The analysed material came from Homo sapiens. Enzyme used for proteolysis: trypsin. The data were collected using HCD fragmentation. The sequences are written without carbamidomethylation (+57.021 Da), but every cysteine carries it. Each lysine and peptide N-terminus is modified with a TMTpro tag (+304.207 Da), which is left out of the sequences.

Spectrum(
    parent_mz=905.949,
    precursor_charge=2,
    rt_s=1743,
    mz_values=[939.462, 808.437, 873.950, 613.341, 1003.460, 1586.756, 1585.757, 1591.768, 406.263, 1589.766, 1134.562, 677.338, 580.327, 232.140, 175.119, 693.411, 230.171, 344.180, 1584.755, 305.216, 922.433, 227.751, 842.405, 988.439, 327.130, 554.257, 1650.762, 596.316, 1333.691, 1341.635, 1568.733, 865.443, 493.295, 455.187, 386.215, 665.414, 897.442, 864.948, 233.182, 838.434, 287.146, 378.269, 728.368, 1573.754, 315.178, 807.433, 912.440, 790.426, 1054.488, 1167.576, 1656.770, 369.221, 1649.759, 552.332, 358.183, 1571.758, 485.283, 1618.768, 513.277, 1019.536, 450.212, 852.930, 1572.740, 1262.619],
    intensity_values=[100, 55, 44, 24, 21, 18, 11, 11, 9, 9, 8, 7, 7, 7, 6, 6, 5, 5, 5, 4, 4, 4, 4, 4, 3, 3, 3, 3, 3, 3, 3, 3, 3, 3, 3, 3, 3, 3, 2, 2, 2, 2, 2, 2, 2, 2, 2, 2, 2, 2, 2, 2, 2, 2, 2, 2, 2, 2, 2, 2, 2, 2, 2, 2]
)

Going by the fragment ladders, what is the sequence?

The 2+ precursor ion, m/z 905.949, has neutral mass 1809.883 Da.

y series from the C-terminal end, starting value H2O + H+ (19.018):
y1 175.119: +156.101 = R
y2 232.140: +57.021 = G
y4 450.212: +218.072 = a gap that could be A + M(+15.99), or M + S
y6 677.338: +227.126 = a gap that could be A + R, or L/I + N, or Q + V
y(n) 1003.460: +326.122 = a gap consistent with Y + Y
Interval from the last y ion to the full peptide (MH+): 807.43 = an unassigned stretch

b series | from N-terminus | start H+ (1.007):
b1 406.263: +405.256 = T with the terminal +304.21
b2 493.295: +87.032 = S
b3 580.327: +87.032 = S
b4 693.411: +113.084 = L/I
b5 808.437: +115.026 = D
b7 1019.536: +211.099 = a gap that could be N + P
b8 1134.562: +115.026 = D
b9 1262.619: +128.057 = Q

Across the two ladders, b 1262.619 to the complement of y 450.212: 99.07 = V

The steps fix TSSLD[gap 211.099]DQV[gap 218.072]GR, where a mass stands for residues that they leave open. Each L may be isoleucine.

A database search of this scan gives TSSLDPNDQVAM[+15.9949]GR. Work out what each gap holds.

PN weighs 211.096, for the gap of 211.099.
AM[+15.9949] weighs 218.073, for the gap of 218.072.
Whole peptide: calculated 1809.885 Da, measured 1809.883.

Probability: 99%
Fragment ions:
175.12 y1+
232.14 y2+
450.21 y4+
677.34 y6+
1003.46 y9+
406.26 b1+
493.30 b2+
580.33 b3+
693.41 b4+
808.44 b5+
1019.54 b7+
1134.56 b8+
1262.62 b9+
315.18 y3-CH4SO+
386.22 y4-CH4SO+
485.28 y5-CH4SO+
613.34 y6-CH4SO+
728.37 y7-CH4SO+
939.46 y9-CH4SO+
1054.49 y10-CH4SO+
1167.58 y11-CH4SO+
1341.64 y13-CH4SO+
790.43 b5-H2O+
1618.77 b13-H2O+
378.27 a1+
552.33 a3+
665.41 a4+
873.95 precursor-CH4SO++
897.44 precursor-NH3++
327.13 internal DPN
455.19 internal PNDQ
554.26 internal PNDQV
305.22 cleaved tag